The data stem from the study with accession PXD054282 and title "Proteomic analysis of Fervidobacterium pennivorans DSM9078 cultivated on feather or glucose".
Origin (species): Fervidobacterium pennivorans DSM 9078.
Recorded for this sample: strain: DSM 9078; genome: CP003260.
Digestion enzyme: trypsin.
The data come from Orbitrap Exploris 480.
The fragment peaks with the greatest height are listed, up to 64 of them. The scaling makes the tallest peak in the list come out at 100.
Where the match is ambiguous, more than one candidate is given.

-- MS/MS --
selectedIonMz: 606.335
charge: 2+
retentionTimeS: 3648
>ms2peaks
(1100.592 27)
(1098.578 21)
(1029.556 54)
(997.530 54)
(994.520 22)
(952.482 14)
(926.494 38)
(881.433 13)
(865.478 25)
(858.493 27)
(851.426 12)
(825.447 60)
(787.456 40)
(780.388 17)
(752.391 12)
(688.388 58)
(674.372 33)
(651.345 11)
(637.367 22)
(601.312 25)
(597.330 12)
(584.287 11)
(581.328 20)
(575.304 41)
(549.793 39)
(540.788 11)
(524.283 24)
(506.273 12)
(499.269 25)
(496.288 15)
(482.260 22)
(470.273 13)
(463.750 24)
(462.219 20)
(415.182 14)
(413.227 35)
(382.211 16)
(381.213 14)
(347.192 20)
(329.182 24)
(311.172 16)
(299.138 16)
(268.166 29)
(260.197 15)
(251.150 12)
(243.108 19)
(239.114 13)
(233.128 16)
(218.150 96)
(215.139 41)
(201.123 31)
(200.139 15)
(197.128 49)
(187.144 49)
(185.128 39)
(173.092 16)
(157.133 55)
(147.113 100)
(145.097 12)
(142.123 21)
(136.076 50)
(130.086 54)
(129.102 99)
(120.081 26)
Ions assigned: 147.113 [y1] | 218.150 [y2] | 347.192 [y3] | 462.219 [y4] | 575.304 [y5] | 688.388 [y6] | 825.447 [y7] | 413.227 [y7++] | 926.494 [y8] | 463.750 [y8++] | 997.530 [y9] | 499.269 [y9++] | 1098.578 [y10] | 549.793 [y10++] | 215.139 [b2] | 524.283 [b5] | 637.367 [b6] | 865.478 [b8] | 994.520 [b9] | 129.102 [y1-H2O] | 130.086 [y1-NH3] | 200.139 [y2-H2O] | 201.123 [y2-NH3] | 329.182 [y3-H2O] | 540.788 [y10-H2O++] | 197.128 [b2-H2O] | 268.166 [b3-H2O] | 506.273 [b5-H2O] | 187.144 [a2] | 496.288 [a5] | 597.330 [parent-H2O++] | 145.097 [internal-TA-CO] | 173.092 [internal-TA] | 239.114 [internal-TH] | 251.150 [internal-HL]
Ranked matches:
#1 LTATHLLDEAK: 99%
Modifications: none
Formula: C53H90N14O18
Theoretical neutral mass: 1210.6558 Da
Intensity explained: 65%
Cleavages seen: 10 of 10
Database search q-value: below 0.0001
From protein: Dihydrolipoyl dehydrogenase (Ferpe_0825, H9UBP8)
Protein positions: 52-62
Organism: Fervidobacterium pennivorans
Neutral mass: 1210.655 Da
Specificity: one end was not made by the enzyme
Residues whose order the peaks leave open: none